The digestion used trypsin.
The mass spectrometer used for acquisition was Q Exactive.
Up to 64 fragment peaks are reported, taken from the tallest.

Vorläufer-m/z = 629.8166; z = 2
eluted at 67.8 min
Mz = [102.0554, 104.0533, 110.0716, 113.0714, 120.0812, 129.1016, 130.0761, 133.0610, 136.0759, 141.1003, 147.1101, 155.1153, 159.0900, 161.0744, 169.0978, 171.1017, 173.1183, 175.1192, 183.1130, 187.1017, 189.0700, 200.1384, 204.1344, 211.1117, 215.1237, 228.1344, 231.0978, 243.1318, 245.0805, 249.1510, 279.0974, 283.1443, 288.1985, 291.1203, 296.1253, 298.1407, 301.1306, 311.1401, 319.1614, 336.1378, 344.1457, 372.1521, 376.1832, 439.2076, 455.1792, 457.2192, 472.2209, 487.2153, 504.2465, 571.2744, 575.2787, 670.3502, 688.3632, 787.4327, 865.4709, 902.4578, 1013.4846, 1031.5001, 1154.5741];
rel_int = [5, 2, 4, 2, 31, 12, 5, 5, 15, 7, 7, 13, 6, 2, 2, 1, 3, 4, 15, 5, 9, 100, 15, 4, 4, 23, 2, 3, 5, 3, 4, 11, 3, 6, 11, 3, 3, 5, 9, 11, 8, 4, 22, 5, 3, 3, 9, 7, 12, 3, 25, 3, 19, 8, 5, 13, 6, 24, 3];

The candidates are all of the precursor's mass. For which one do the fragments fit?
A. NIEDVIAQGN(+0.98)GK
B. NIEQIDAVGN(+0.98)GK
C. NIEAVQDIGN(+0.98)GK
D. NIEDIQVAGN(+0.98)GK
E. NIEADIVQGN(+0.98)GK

A
Matched b and y ions by option: 11 for A, 7 for B, 7 for C, 8 for D and 8 for E.

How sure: 0.99
Peak assignments:
ion	m/z
Imm-E	102.0554
y1-18	129.1016
a2	200.1384
y2	204.1344
b2	228.1344
internal IE	243.1318
y3	319.1614
internal EDV	344.1457
internal AQGN(+0.98)	372.1521
y4	376.1832
b4-17	455.1792
y5-17	487.2153
y5	504.2465
b5	571.2744
y6	575.2787
y7	688.3632
y8	787.4327
y9	902.4578
y10-18	1013.4846
y10	1031.5001